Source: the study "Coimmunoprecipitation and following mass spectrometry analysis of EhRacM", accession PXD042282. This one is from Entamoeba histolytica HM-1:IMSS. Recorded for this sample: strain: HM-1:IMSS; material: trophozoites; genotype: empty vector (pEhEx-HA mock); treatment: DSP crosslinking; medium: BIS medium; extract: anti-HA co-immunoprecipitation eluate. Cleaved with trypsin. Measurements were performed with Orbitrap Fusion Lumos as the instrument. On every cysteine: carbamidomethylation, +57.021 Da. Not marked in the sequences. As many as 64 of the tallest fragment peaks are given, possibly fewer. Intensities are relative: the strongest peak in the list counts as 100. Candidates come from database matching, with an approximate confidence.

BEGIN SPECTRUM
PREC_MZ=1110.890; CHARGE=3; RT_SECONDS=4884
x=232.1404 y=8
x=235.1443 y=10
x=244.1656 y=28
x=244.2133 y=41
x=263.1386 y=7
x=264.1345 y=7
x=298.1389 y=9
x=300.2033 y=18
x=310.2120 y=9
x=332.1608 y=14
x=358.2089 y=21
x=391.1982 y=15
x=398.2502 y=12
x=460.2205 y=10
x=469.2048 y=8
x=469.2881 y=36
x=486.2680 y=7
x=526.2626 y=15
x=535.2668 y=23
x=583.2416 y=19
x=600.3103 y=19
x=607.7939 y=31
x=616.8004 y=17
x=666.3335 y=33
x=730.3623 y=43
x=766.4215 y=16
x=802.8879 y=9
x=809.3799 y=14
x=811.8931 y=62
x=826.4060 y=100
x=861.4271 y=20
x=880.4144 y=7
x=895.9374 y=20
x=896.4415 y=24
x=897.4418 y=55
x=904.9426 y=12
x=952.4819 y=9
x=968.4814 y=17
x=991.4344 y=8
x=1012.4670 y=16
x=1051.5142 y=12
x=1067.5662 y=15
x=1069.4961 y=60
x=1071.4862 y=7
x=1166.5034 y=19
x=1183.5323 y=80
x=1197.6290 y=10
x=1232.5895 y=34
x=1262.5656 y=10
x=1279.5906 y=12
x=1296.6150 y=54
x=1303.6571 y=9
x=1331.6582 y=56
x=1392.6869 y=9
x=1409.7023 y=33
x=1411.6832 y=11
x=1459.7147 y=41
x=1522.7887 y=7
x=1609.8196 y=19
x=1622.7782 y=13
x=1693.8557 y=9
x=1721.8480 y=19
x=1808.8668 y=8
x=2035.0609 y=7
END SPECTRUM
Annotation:
y2+: 244.1656
y3+: 358.2089
y4+: 486.2680
y5+: 600.3103
y7+: 826.4060
y8+: 897.4418
y9+: 1012.4670
y10+: 1069.4961
y11+: 1183.5323
y12+: 1296.6150
y13+: 1409.7023
y14+: 1522.7887
y15+: 1609.8196
b4+: 398.2502
b5+: 469.2881
b5++: 235.1443
b8+: 766.4215
b10+: 968.4814
b11++: 535.2668
b12+: 1232.5895
b12++: 616.8004
b13+: 1331.6582
b13++: 666.3335
b14+: 1459.7147
b14++: 730.3623
b15+: 1622.7782
b15++: 811.8931
b16+: 1721.8480
b16++: 861.4271
b17+: 1808.8668
b17++: 904.9426
b19+: 2035.0609
y7-NH3+: 809.3799
y8-NH3+: 880.4144
y11-NH3+: 1166.5034
y12-NH3+: 1279.5906
y13-NH3+: 1392.6869
b11-H2O+: 1051.5142
b11-H2O++: 526.2626
b12-H2O++: 607.7939
b15-H2O++: 802.8879
b17-H2O++: 895.9374
b18-H2O++: 952.4819
a13+: 1303.6571
a16+: 1693.8557
int. YV: 263.1386
int. PAE: 298.1389
int. YVQ: 391.1982
int. PENQ: 469.2048
b17-H2O++ isotope: 896.4415
Suggested sequence: RVAAAPAESDTYVQYVSLLINGDAPENQNPK [near certain, 99%]
Molecular formula: C145H228N40O50 | Monoisotopic mass: 3329.6528 Da | Bonds covered: 22 of 30 | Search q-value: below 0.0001 | Protein match: MuT/nudix family protein (EHI_097930, C4M491) | Location: 128-158 | Neutral mass: 3329.648 Da | Residues the ladder does not order: R1-A4, P6-E8, S9-D10, P25-E26, P30-K31